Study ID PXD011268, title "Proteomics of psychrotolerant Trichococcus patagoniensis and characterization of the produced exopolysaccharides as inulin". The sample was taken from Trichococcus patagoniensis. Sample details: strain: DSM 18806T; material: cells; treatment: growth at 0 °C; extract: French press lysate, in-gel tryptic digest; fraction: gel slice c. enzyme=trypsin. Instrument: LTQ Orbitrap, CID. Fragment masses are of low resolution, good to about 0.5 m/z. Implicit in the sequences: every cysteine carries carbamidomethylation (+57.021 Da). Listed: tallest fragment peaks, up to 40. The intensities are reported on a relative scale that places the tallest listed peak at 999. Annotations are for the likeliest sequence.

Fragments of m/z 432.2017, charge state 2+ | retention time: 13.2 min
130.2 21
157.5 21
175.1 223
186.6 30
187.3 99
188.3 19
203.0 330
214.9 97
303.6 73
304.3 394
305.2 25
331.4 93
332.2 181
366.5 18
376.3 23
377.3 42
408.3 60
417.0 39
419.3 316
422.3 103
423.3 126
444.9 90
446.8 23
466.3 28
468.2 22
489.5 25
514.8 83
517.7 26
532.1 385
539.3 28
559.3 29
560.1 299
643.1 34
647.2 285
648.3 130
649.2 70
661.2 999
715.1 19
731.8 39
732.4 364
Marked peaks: y2 +ER (304.3), y3 +D (419.3), y4 +I (532.1), y5 +E (661.2), y5(2+) (331.4), y6 +A (732.4), b2 +MA (203.0), b3 +E (332.2), b5 +ID (560.1), y1 or a2 (175.1), p-18(2+) (423.3)
Ranked matches: {"MAEIDER": 0.99}
Molecular formula: C34H58N10O14S; Bond coverage: 5 of 6; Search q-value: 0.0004; Observed mass: 862.389 Da; Residues whose order the peaks leave open: E6-R7